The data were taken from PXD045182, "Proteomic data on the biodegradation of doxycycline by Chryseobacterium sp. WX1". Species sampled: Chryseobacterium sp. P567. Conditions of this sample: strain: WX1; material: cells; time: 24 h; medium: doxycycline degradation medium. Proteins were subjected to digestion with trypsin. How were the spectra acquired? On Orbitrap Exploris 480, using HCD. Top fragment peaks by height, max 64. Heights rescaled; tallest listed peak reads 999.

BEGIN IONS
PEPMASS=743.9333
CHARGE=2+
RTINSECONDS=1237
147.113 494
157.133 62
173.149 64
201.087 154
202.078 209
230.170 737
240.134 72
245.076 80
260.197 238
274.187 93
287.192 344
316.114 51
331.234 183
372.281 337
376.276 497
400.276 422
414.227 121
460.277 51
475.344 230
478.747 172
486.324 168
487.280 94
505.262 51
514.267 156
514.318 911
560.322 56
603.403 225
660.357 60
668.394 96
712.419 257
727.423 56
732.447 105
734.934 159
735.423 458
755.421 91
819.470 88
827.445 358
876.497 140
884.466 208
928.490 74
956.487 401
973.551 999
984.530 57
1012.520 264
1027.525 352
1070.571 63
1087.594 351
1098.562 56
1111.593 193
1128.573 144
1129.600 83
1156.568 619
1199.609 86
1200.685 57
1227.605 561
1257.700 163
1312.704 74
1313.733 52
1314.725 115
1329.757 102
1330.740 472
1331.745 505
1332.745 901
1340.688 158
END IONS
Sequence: [+229.1629]-GINPGSEQVK[+229.1629], probability 99%
Modifications: a TMT 6/10/11-plex tag on the N-terminus and a TMT 6/10/11-plex tag on K10
Chemical formula: C59[13C]8H113N15[15N]2O20
Monoisotopic mass: 1485.8557 Da
Precursor mass error: -2.4 ppm
Intensity explained: 48%
Bond coverage: 9 of 9
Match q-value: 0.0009
Residues whose order the peaks leave open: none
Peak labels: 230.17 (intact tag) | 287.19 (b1) | 372.28 (a2) | 376.28 (y1) | 400.28 (b2) | 475.34 (y2) | 486.32 (a3) | 487.28 (y7++) | 514.32 (b3) | 603.40 (y3) | 668.39 (b5) | 732.45 (y4) | 734.93 (parent-H2O++) | 735.42 (parent-NH3++) | 755.42 (b6) | 819.47 (y5) | 876.50 (y6) | 884.47 (b7) | 973.55 (y7) | 984.53 (a8) | 1012.52 (b8) | 1070.57 (y8-NH3) | 1087.59 (y8) | 1111.59 (b9) | 1200.69 (y9)